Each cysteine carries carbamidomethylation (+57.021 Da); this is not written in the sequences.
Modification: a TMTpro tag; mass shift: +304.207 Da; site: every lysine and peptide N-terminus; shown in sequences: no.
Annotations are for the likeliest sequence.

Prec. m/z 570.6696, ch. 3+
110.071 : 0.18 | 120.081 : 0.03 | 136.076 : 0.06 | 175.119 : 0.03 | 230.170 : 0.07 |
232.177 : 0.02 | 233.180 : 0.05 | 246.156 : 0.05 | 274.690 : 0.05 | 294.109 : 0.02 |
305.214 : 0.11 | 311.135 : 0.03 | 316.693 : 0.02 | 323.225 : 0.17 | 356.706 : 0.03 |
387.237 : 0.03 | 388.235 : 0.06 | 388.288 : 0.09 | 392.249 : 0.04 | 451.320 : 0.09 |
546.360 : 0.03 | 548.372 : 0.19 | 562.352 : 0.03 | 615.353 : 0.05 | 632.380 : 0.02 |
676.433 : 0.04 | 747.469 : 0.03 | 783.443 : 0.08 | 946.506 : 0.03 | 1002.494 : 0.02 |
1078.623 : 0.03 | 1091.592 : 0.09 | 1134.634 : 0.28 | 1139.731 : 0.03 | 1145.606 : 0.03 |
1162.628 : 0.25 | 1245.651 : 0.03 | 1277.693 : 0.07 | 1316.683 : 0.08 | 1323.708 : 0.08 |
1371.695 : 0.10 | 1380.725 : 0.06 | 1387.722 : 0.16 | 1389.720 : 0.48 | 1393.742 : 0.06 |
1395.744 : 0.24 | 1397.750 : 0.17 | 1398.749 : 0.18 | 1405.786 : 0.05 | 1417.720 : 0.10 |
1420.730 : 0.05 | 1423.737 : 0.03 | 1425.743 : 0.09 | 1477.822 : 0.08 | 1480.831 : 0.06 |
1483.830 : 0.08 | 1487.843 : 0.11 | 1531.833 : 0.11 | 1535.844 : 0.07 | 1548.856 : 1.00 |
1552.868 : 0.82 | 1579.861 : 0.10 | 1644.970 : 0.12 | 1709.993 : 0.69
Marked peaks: p at 1709.993 | a9 at 1134.634 | b9 at 1162.628 | y2 at 548.372 | cleaved tag at 305.214 | y1 at 451.320 | b8 at 1091.592 | b5-NH3 at 783.443 | imm(Y) at 136.076 | b3-NH3 at 615.353 | y2(2+) at 274.690 | y4 at 676.433 | y5 at 747.469 | y8 at 1078.623 | b6-NH3 at 946.506 | b4-NH3(2+) at 356.706 | b9-NH3 at 1145.606 | b3(2+) at 316.693 | b3 at 632.380
Likeliest peptide: GNRPAYAGAPK (0.90)
Monoisotopic mass: 1708.9870 Da
Precursor mass error: -0.0 ppm
Intensity explained: 28%
Backbone bonds with an ion: 6 of 10
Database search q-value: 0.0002
Neutral mass: 1708.987 Da
Order not fixed by the main ion series: G1-R3, P4-Y6

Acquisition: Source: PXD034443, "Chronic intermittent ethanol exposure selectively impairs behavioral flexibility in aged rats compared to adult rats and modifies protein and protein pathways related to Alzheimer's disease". The origin of the sample is Rattus norvegicus. Protein cleavage by trypsin. The mass spectrometer was Q Exactive HF.